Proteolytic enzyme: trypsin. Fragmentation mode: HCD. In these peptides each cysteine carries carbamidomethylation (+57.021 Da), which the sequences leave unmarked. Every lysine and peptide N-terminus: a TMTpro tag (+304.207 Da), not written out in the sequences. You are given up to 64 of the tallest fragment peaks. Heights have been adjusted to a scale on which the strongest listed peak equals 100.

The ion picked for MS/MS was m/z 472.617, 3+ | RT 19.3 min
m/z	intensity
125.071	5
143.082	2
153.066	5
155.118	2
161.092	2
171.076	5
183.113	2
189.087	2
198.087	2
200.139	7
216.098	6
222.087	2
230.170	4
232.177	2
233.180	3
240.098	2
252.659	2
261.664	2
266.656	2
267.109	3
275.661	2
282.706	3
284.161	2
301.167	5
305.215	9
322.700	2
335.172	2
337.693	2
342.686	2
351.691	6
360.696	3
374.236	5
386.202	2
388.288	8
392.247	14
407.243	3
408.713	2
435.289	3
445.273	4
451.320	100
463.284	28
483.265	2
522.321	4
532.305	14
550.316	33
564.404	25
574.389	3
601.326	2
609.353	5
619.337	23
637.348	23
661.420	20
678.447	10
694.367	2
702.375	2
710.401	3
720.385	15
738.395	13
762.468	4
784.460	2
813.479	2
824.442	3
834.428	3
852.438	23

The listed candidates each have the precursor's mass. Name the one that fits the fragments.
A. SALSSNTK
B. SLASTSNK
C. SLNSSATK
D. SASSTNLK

Candidate D. Compare the matched b and y ions: 3 for A, 2 for B, 2 for C and 10 for D.

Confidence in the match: very high, 99%
Matched peaks: y1+ 451.320, b3+ 550.316, b2+ 463.284, y2+ 564.404, b4-H2O+ 619.337, b6+ 852.438, b4+ 637.348, y3-NH3+ 661.420, b5-H2O+ 720.385, b1+ 392.247, b3-H2O+ 532.305, b5+ 738.395, y3+ 678.447, whole tag 305.215, TN internal 216.098, ST-H2O internal 171.076, a4+ 609.353, a3+ 522.321, y4-NH3+ 762.468, b2-H2O+ 445.273, a6+ 824.442, a2+ 435.289, b6-H2O+ 834.428, a5+ 710.401, y2++ 282.706, TN-H2O internal 198.087, ST-CO internal 161.092, ST internal 189.087